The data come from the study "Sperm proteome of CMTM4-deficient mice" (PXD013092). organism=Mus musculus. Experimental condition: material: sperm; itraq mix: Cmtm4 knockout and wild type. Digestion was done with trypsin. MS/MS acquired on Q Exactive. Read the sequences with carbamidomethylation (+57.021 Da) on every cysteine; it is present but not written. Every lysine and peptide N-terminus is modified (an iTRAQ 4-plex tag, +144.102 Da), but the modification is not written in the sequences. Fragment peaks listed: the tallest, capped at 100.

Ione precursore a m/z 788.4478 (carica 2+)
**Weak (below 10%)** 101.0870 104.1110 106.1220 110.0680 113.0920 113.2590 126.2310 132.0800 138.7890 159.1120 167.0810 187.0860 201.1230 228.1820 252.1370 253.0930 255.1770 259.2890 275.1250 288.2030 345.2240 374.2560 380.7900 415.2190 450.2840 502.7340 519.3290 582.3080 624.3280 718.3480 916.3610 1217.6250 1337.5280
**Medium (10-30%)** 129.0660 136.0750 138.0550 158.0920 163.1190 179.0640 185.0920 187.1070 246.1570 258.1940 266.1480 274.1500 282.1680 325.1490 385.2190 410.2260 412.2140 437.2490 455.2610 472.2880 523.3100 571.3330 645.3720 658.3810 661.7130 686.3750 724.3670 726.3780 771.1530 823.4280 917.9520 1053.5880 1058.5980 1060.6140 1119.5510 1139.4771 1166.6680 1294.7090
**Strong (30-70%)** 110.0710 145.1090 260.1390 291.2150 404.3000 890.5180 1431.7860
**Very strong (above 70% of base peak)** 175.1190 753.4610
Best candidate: HQLYHPALPSLR - secure
Mods: only the fixed ones; Calculated monoisotopic mass: 1574.8803 Da; Taxon: Mus musculus; Stretches of unproven order: P6-L8, P9-S10
Peak annotations:
- 175.1190: y1
- 753.4610: y7
- 145.1090: cleaved tag
- 110.0710: immonium H
- 890.5180: y8
- 410.2260: b2
- 455.2610: y4-NH3
- 1166.6680: y10
- 1053.5880: y9
- 472.2880: y4
- 523.3100: b3
- 136.0750: immonium Y
- 282.1680: b1
- 158.0920: y1-NH3
- 437.2490: y8-NH3^2
- 686.3750: b4
- 823.4280: b5
- 658.3810: a4
- 288.2030: y2